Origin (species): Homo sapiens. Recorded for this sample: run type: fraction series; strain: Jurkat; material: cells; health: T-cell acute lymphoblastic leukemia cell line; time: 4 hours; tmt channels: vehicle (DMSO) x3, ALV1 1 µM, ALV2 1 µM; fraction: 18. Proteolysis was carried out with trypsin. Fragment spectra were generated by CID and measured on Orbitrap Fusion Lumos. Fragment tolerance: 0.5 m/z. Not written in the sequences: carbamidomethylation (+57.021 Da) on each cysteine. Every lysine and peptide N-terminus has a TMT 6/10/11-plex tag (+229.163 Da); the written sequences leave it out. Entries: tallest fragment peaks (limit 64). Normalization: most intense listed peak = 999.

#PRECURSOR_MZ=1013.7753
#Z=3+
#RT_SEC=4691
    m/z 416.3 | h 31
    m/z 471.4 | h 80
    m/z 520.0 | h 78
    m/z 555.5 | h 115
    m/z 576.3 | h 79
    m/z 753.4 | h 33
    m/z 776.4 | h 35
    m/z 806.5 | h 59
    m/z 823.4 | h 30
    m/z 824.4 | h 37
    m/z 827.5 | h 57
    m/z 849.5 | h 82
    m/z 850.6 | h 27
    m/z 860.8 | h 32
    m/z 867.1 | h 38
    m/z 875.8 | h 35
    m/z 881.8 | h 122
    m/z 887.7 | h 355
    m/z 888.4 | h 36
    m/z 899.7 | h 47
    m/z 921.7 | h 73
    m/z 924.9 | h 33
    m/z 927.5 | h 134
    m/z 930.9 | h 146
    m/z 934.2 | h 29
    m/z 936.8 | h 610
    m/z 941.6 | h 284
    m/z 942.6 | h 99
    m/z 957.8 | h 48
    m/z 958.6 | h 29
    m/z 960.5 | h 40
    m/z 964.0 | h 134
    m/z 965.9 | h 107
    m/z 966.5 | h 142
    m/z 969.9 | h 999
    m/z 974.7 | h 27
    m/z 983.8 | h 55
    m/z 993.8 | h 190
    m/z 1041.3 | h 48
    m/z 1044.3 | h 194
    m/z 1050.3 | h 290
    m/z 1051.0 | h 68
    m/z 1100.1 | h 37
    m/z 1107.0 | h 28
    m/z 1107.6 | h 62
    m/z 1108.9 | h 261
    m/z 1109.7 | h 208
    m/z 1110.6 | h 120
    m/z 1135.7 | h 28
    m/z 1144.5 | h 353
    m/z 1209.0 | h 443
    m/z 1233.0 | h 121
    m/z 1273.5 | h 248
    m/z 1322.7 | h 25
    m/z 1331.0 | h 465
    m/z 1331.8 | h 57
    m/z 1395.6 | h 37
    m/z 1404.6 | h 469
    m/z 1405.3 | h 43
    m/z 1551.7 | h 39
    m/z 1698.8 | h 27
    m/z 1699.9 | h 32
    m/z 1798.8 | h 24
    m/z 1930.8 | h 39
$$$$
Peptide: ADCPPGNPAPTSNHGPDATEAEEDFVD [confident]
Monoisotopic mass: 3038.3039 Da
Precursor error: +0.1 ppm
Intensity explained: 49%
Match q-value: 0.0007
Protein: Tryptophan--tRNA ligase, cytoplasmic (WARS1, P23381)
Organism: Homo sapiens
Order not fixed by the main ion series: A1-D2, P4-G6, P8-A9, P10-T11, S12-A18, V26-D27
Annotation: b2 (416.3); b7(2+) (471.4); b9(2+) (555.5); b3 (576.3); y6 (753.4); y7 (824.4); b6 (827.5); y16(2+) (867.1); b7 (941.6); b7 13C (942.6); y18(2+) (965.9); b18(2+) (993.8); b19(2+) (1044.3); y20(2+) (1050.3); y21(2+) (1107.0); b20(2+) (1108.9); b21(2+) (1144.5); b22(2+) (1209.0); y24(2+) (1233.0); b23(2+) (1273.5); b24(2+) (1331.0); b25(2+) (1404.6); y18 (1930.8)